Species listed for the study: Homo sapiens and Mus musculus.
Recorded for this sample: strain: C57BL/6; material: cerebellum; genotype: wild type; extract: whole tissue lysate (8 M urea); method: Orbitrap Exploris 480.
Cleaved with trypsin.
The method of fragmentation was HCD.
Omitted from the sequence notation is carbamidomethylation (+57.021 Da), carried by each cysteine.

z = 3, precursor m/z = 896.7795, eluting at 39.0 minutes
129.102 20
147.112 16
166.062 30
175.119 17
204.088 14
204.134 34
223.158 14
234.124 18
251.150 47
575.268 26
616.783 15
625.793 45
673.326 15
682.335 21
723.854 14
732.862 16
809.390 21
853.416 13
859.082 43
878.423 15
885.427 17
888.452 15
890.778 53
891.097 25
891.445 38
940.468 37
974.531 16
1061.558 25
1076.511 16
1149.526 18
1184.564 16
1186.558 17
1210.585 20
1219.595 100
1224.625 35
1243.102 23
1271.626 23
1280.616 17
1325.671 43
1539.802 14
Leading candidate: IHATDRDPQDTLTYSLDREGSLGK [90%]
Modified residues: none | Elemental formula: C113H182N34O42 | Calculated mass: 2687.3151 Da | Precursor mass error: +0.6 ppm | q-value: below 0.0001 | Source protein: Protocadherin Fat 2 (Fat2, Q5F226) | Stretches of unproven order: A3-D7, P8-D10, L16-S21
What each peak is:
129.102 20 y1-H2O
147.112 16 y1
166.062 30 unassigned
175.119 17 unassigned
204.088 14 unassigned
204.134 34 y2
223.158 14 a2
234.124 18 unassigned
251.150 47 b2
575.268 26 b10++
616.783 15 b11-H2O++
625.793 45 b11++
673.326 15 b12-H2O++
682.335 21 b12++
723.854 14 b13-H2O++
732.862 16 b13++
809.390 21 b7
853.416 13 unassigned
859.082 43 y23+++
878.423 15 unassigned
885.427 17 unassigned
888.452 15 unassigned
890.778 53 parent-H2O+++
891.097 25 parent-NH3+++
891.445 38 unassigned
940.468 37 y17++
974.531 16 y9
1061.558 25 y10
1076.511 16 unassigned
1149.526 18 b10
1184.564 16 unassigned
1186.558 17 b21++
1210.585 20 y22-H2O++
1219.595 100 y22++
1224.625 35 y11
1243.102 23 b22++
1271.626 23 b23++
1280.616 17 unassigned
1325.671 43 y12
1539.802 14 y14